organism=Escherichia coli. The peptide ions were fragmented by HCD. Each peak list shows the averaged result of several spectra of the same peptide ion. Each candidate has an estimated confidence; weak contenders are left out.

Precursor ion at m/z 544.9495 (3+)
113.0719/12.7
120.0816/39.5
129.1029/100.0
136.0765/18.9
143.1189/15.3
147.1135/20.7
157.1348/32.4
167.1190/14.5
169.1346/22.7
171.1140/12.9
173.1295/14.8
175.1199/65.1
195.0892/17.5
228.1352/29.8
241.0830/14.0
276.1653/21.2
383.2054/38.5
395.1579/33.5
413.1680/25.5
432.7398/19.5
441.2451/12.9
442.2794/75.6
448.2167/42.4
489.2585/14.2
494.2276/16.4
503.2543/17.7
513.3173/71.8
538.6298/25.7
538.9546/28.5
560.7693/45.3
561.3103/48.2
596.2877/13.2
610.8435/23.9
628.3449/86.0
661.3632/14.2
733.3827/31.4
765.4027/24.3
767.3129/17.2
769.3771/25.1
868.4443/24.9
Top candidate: Q[Gln->pyro-Glu]EATVKEVHDAPAVR
Assignment confidence: secure, 99%
Runners-up: nothing close
Elemental formula: C70H113N21O24 | Calculated monoisotopic mass: 1631.8267 Da | Matched intensity: 59% | Backbone bonds with an ion: 10 of 14 | Residues the ladder does not order: Q1-E2, K6-E7, P12-V14
Peak identities: 628.3449 -> y6; 442.2794 -> y4; 513.3173 -> y5; 175.1199 -> y1; 561.3103 -> y10 2+; 560.7693 -> b10 2+; 383.2054 -> y7 2+; 395.1579 -> b4-H2O; 413.1680 -> b4; 769.3771 -> b7; 868.4443 -> b8; 765.4027 -> y7; 610.8435 -> y11 2+; 432.7398 -> y8 2+; 503.2543 -> b9 2+; 494.2276 -> b5-H2O; 143.1189 -> internal-AV-CO; 661.3632 -> y12 2+; 241.0830 -> b2; 596.2877 -> b11 2+; 441.2451 -> y12 3+; 171.1140 -> internal-AV